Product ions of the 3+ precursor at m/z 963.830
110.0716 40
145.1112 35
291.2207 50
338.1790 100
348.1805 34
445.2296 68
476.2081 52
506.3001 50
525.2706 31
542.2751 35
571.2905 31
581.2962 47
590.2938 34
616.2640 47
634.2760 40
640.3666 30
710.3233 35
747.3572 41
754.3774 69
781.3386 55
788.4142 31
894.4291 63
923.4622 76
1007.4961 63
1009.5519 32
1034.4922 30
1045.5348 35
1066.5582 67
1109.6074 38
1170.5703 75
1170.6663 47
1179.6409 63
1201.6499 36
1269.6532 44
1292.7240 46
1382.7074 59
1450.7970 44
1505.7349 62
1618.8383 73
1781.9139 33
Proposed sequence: [iTRAQ4plex]-NADQFGK[iTRAQ4plex]ETLDLVYLLAEQDYR
Probability: 0.90
Modifications: an iTRAQ 4-plex tag on the N-terminus and an iTRAQ 4-plex tag on K7 | Chemical formula: C124[13C]6H201N31[15N]2O41 | Calculated mass: 2888.4800 Da | Share of listed intensity explained: 33% | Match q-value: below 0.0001 | Organism: Acidithiobacillus ferrooxidans | Order not fixed by the main ion series: N1-K7, E8-D11, E18-D20, Y21-R22
Peak labels:
110.0716 40 ?
145.1112 35 ?
291.2207 50 ?
338.1790 100 y2
348.1805 34 ?
445.2296 68 ?
476.2081 52 ?
506.3001 50 ?
525.2706 31 b7++
542.2751 35 ?
571.2905 31 ?
581.2962 47 b8-NH3++
590.2938 34 ?
616.2640 47 ?
634.2760 40 ?
640.3666 30 ?
710.3233 35 y5
747.3572 41 ?
754.3774 69 b11++
781.3386 55 y6
788.4142 31 ?
894.4291 63 y7
923.4622 76 ?
1007.4961 63 y8
1009.5519 32 ?
1034.4922 30 ?
1045.5348 35 ?
1066.5582 67 ?
1109.6074 38 ?
1170.5703 75 y9
1170.6663 47 ?
1179.6409 63 ?
1201.6499 36 ?
1269.6532 44 y10
1292.7240 46 ?
1382.7074 59 y11
1450.7970 44 ?
1505.7349 62 ?
1618.8383 73 ?
1781.9139 33 ?
Apparently also in the isolation window: [iTRAQ4plex]-DTDGTLLGFIGADFALR, charge 2, m/z 963.50; its peaks: 476.2081 is b3; 506.3001 is y4; 634.2760 is b5; 747.3572 is b6; 1066.5582 is y10; 1179.6409 is y11; 1292.7240 is y12; 1450.7970 is y14

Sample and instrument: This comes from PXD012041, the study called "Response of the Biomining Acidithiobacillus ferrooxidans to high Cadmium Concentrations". Biological source: Acidithiobacillus ferrooxidans ATCC 53993. Recorded for this sample: strain: ATCC 53993; material: cells; itraq mix: control (114), adapted to 100 mM CdSO4 (115), 60 min shock in 75 mM CdSO4 (116). The enzyme used for digestion was trypsin. Instrument: TripleTOF 5600.